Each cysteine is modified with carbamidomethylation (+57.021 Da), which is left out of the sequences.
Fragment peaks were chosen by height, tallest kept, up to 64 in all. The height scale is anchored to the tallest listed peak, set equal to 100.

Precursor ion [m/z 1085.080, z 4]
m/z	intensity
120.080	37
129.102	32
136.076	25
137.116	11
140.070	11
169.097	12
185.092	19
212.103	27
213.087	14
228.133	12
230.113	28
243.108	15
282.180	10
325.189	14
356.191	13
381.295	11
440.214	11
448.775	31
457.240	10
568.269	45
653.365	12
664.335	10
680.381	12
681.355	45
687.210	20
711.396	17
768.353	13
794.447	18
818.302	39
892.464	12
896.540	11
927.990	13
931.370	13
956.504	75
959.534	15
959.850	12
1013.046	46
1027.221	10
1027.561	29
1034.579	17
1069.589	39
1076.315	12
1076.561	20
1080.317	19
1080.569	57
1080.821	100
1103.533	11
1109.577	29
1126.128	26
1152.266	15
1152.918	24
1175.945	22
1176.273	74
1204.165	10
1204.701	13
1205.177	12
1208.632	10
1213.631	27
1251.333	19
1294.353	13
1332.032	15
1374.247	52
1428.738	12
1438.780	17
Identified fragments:
| m/z | ion |
|---|---|
| 896.540 | y8 |
| 448.775 | y8^2 |
| 711.396 | y13^2 |
| 892.464 | y16^2 +TNF |
| 927.990 | y17^2 +A |
| 956.504 | y18^2 +G |
| 1013.046 | y19^2 +I |
| 1069.589 | y20^2 +I |
| 1126.128 | y21^2 +I |
| 1204.165 | y23^2 +GV |
| 1374.247 | y26^2 +PNE |
| 1027.221 | y29^3 +GFK |
| 1152.266 | y32^3 +EMD |
| 1175.945 | y33^3 +A |
| 1213.631 | y34^3 +L |
| 1251.333 | y35^3 +L |
| 1332.032 | y37^3 +NQ |
| 230.113 | b2 +QT |
| 457.240 | b4 +IN |
| 212.103 | b2-H2O |
| 213.087 | b2-NH3 |
| 325.189 | b3-H2O |
| 440.214 | b4-NH3 |
| 568.269 | b5-NH3 |
| 680.381 | b6-H2O |
| 681.355 | b6-NH3 |
| 794.447 | b7-NH3 |
| 1080.317 | precursor-H2O^4 |
| 1080.569 | precursor-NH3^4 |
| 228.133 | IN internal |
| 243.108 | NQ internal |
| 356.191 | INQ internal |
| 120.080 | imm F |
| 1027.561 | y29^3+i |
| 1080.821 | precursor-NH3^4+i |
| 1176.273 | y33^3+i |
Best candidate: QTINQLLAEMDGFKPNEGVIIIGATNFPEALDNALIRPGR with an M+1 precursor, probability 90%
Calculated mass: 4335.2685 Da
Intensity explained: 69%
Cleavages seen: 18 of 39
Measured neutral mass: 4336.291 Da (M+1 peak)
Order not shown by the fragments: Q1-T2, E9-D11, G12-K14, P15-E17, G18-V19, T25-F27, P28-D32, N33-R40

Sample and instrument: The origin of the sample is Homo sapiens. SILAC (light, medium, heavy) labelled cells pulsed with AHA and chased; newly synthesised proteins enriched, some samples eluted at 125 mM and 500 mM steps; LC-MS/MS on Q Exactive. Conditions of this sample: material: cells. Protein cleavage by trypsin. Acquired with HCD fragmentation.